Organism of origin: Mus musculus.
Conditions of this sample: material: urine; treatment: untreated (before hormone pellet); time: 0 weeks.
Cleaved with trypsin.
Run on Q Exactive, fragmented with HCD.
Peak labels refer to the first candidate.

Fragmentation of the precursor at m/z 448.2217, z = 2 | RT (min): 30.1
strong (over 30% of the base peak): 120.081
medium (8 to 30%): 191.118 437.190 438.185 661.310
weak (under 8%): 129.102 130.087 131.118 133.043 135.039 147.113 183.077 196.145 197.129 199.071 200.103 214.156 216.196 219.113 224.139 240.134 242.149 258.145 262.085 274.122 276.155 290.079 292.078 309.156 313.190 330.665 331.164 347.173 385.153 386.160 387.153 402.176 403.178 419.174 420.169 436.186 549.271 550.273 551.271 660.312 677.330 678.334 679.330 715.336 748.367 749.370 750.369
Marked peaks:
120.081	immonium F
129.102	y1-H2O
130.087	y1-NH3
133.043	immonium C(cam)
147.113	y1
191.118	a2
200.103	int. AQ
214.156	int. QL-CO
219.113	b2
242.149	int. QL
258.145	y2-H2O
262.085	int. C(cam)E-CO
274.122	int. LC(cam)
276.155	y2
290.079	int. C(cam)E
313.190	int. AQL
347.173	b3
436.186	y3
549.271	y4
677.330	y5
748.367	y6
Peptide call: FAQLC(cam)EK - confident
Mods: carbamidomethylation on C5
Monoisotopic mass: 894.4269 Da
Bond coverage: 6 of 6
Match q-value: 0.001
Measured neutral mass: 894.429 Da
Stretches of unproven order: none